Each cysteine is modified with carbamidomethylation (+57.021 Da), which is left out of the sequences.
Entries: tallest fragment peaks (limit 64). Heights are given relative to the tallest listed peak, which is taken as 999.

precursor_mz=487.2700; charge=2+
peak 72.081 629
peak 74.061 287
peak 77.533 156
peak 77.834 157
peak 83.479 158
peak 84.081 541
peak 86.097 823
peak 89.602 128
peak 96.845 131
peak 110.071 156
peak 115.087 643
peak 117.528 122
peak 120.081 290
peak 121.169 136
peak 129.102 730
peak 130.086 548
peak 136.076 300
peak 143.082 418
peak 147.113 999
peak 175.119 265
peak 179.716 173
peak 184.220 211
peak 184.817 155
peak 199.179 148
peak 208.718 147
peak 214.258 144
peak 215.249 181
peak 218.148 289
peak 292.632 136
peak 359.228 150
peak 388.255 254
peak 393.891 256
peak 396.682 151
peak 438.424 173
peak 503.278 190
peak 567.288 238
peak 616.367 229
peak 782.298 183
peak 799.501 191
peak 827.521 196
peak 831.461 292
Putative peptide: AATNLDGLAK (very high)
PTMs: none | Intensity explained: 53% | Cleavages seen: 6 of 9 | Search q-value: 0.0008 | Protein's organism: Aspergillus brasiliensis | Residues the ladder does not order: T3-N4, G7-L8
Fragment assignments: 147.11 [y1]; 86.10 [immonium L/I]; 129.10 [y1-18]; 115.09 [a2]; 130.09 [y1-17]; 84.08 [immonium K-17]; 143.08 [b2]; 831.46 [y8]; 218.15 [y2]; 74.06 [immonium T]; 388.26 [y4]; 616.37 [y6]; 503.28 [y5]

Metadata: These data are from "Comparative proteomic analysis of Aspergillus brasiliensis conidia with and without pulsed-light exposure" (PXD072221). The sample comes from Aspergillus brasiliensis CBS 101740. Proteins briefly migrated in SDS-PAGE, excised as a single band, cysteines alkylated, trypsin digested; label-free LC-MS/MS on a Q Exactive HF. Proteins were cut into peptides with trypsin. Instrument | Q Exactive HF.